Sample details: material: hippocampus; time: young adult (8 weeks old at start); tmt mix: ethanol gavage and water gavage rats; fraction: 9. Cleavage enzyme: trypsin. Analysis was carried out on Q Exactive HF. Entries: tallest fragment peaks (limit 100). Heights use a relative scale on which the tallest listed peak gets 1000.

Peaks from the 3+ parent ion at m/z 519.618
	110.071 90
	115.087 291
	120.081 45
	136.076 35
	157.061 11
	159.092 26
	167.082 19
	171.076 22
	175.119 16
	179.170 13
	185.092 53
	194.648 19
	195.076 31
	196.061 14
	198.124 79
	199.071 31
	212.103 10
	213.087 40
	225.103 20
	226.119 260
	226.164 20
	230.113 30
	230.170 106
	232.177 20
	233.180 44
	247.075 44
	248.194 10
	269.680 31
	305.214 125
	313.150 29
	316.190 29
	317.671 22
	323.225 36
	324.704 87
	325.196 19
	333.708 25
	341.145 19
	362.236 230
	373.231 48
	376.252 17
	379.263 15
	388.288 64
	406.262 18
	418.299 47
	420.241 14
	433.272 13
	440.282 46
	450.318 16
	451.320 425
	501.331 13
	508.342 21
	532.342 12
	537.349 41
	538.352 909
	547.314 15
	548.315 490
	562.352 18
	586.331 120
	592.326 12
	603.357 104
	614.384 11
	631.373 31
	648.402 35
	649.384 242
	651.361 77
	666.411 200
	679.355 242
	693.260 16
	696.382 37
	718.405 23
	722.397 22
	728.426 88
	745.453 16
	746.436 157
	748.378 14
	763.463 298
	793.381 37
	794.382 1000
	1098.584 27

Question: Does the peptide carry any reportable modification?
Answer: Yes, the peptide is modified: a TMTpro tag on the N-terminus and a TMTpro tag on K8.

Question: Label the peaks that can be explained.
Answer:
mz,ion
451.320,y1
226.164,y1++
538.352,y2
269.680,y2++
666.411,y3
333.708,y3++
763.463,y4
362.236,b1
548.315,b2
679.355,b3
794.382,b4
648.402,y3-H2O
649.384,y3-NH3
324.704,y3-H2O++
325.196,y3-NH3++
745.453,y4-H2O
746.436,y4-NH3
373.231,y4-H2O++
651.361,a3
185.092,internal-DP-CO
198.124,internal-PQ-CO
213.087,internal-DP
226.119,internal-PQ
247.075,internal-MD
313.150,internal-PQS
341.145,internal-DPQ
159.092,immonium W
305.214,tag ion

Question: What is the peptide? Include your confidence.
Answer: (tmtpro)-GWMDPQSK(tmtpro)
Est. probability: 0.99

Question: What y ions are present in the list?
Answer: y1, y2, y3 and y4.

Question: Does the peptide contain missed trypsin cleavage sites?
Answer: It has none.

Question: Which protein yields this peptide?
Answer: P2X purinoceptor 7 (P2rx7, Q64663), residues 138 to 145.